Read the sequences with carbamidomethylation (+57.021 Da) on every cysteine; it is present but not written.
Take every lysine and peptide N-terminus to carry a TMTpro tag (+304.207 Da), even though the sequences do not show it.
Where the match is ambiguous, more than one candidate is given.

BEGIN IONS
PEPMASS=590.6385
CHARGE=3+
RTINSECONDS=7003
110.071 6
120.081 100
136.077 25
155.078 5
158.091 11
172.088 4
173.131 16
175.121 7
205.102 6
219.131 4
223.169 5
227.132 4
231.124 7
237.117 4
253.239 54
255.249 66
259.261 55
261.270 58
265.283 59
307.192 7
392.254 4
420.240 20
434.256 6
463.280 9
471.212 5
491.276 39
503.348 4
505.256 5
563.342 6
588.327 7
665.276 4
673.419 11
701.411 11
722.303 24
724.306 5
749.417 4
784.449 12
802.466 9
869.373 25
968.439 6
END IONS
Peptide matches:
1. DAPITVFGCMQAR (confidence 0.99)
PTMs: only the fixed ones
Precursor error: +0.7 ppm
Bond coverage: 10 of 12
Residues whose order the peaks leave open: M10-A12
Fragment assignments:
- Imm-F, 120.081
- b2, 491.276
- y7, 869.373
- y6, 722.303
- b1, 420.240
- b5-H2O, 784.449
- y1-NH3, 158.091
- b4, 701.411
- a4, 673.419
- a2, 463.280
- b5, 802.466
- y1, 175.121
- b3, 588.327
- y8, 968.439
- y4, 505.256
- y5, 665.276

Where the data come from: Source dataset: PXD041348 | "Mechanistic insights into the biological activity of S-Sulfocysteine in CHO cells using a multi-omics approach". Sample origin: Cricetulus griseus. Proteins were cut into peptides with trypsin. Run on timsTOF Pro.